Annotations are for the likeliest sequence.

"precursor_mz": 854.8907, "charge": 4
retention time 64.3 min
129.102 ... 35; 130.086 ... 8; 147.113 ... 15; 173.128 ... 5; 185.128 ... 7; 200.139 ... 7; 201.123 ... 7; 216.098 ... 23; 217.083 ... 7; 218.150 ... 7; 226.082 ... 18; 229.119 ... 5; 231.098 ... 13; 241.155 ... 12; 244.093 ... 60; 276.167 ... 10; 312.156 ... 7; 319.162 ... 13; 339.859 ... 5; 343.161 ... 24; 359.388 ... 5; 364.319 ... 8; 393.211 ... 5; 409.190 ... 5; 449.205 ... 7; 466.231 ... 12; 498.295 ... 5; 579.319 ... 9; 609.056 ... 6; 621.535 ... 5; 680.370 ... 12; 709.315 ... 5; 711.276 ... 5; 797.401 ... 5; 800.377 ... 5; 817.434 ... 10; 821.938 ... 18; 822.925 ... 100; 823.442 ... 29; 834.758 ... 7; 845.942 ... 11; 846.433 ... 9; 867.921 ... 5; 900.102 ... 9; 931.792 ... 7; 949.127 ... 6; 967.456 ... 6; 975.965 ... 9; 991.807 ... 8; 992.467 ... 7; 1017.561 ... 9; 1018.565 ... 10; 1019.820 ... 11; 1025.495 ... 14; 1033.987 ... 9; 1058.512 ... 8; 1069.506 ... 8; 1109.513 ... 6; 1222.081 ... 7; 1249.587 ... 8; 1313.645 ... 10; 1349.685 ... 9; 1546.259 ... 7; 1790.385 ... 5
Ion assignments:
244.09: b2
129.10: y1-H2O
343.16: b3
216.10: a2
226.08: b2-H2O
147.11: y1
319.16: y3
466.23: y4
680.37: y6
817.43: y7
1018.57: y9 M+1
1017.56: y9
975.97: y17++
579.32: y5
130.09: y1-NH3
449.21: y4-NH3
967.46: y17-NH3++
1109.51: y20-H2O++
339.86: y9+++
867.92: y15++
Interpretation: NEVTEFAKTC(cam)VADESAENC(cam)DKSLHTLFGDK selected as M+1
Estimated confidence: 90%
Elemental formula: C143H223N39O54S2
Bond coverage: 11 of 29
Protein match: Albumin (ALB, P02768)
Taxon: Homo sapiens
Observed mass: 3415.534 Da (M+1 peak)
Residues whose order the peaks leave open: N1-E2, T4-D13, E14-S15, A16-K21, S22-L23, G28-D29

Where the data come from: The biological source of the sample is Homo sapiens. Fragmentation technique: HCD.